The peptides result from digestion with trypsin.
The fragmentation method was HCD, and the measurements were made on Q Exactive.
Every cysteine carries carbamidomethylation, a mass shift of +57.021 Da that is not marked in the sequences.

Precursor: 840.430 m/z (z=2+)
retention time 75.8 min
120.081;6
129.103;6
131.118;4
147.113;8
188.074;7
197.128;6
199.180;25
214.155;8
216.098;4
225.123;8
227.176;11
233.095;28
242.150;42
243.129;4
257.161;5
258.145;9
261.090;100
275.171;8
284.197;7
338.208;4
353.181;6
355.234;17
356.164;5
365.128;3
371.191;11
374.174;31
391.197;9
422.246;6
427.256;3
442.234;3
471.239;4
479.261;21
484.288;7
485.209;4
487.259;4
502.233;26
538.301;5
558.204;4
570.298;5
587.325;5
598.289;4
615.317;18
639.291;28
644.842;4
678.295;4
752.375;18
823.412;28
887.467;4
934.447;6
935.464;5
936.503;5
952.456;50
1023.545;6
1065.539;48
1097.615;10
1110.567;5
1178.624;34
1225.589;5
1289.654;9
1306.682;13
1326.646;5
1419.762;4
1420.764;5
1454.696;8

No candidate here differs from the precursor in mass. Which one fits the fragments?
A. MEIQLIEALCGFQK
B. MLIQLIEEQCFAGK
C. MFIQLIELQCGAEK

A
Ion matches (b and y): 15 for A, 3 for B and 3 for C.

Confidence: 99%
Peak assignments:
147.11 y1 +K
275.17 y2 +Q
479.26 y4 +GF
639.29 y5 +C
752.38 y6 +L
823.41 y7 +A
952.46 y8 +E
1065.54 y9 +I
1178.62 y10 +L
1306.68 y11 +Q
1419.76 y12 +I
261.09 b2 +ME
374.17 b3 +I
502.23 b4 +Q
615.32 b5 +L
129.10 y1-H2O
257.16 y2-H2O
258.15 y2-NH3
934.45 y8-H2O
1289.65 y11-NH3
644.84 y11-H2O++
356.16 b3-H2O
485.21 b4-NH3
598.29 b5-NH3
1023.55 b9-H2O
233.10 a2
587.33 a5
199.18 LI-CO internal
214.16 IQ-CO internal
227.18 LI internal
242.15 IQ internal
353.18 EIQ-H2O internal
355.23 IQL internal
365.13 CGF internal
371.19 EIQ internal
427.26 LIEA internal
120.08 immonium F
1420.76 y12 isotope